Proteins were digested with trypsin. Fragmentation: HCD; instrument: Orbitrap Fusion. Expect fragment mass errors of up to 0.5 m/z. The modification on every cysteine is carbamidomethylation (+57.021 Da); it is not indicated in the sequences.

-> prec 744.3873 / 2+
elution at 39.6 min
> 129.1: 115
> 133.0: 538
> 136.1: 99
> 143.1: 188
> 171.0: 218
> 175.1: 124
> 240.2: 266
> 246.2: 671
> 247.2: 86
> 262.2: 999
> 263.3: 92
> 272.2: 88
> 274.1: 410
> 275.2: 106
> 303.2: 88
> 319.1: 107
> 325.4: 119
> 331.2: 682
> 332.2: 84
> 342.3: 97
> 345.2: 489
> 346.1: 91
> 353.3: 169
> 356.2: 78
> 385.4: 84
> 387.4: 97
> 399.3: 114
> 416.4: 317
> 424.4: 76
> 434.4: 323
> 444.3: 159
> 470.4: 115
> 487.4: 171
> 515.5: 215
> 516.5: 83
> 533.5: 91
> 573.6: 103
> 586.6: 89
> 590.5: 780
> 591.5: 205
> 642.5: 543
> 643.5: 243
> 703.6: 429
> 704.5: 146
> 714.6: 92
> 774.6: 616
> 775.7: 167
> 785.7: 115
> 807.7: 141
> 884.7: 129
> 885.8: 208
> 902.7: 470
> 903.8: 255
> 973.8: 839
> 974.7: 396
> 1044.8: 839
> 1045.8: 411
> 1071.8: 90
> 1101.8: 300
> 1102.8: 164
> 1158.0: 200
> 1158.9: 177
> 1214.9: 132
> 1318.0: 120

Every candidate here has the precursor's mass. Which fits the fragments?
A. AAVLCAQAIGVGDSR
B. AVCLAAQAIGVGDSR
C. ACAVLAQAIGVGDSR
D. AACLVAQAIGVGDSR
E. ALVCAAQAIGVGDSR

B, peptide AVCLAAQAIGVGDSR.

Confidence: 99%
Fragment ions:
| m/z | ion |
|---|---|
| 262.2 | y2 |
| 434.4 | y4 |
| 533.5 | y5 |
| 590.5 | y6 |
| 703.6 | y7 |
| 774.6 | y8 |
| 902.7 | y9 |
| 973.8 | y10 |
| 1044.8 | y11 |
| 1158.0 | y12 |
| 331.2 | b3 |
| 444.3 | b4 |
| 515.5 | b5 |
| 586.6 | b6 |
| 714.6 | b7 |
| 785.7 | b8 |
| 884.7 | y9-H2O |
| 303.2 | a3 |
| 416.4 | y4-H2O or a4 |
| 487.4 | y10²⁺ or a5 |
| 516.5 | b5 M+1 |
| 591.5 | y6 M+1 |
| 704.5 | y7 M+1 |
| 775.7 | y8 M+1 |
| 903.8 | y9 M+1 |
| 974.7 | y10 M+1 |
| 1045.8 | y11 M+1 |
| 1158.9 | y12 M+1 |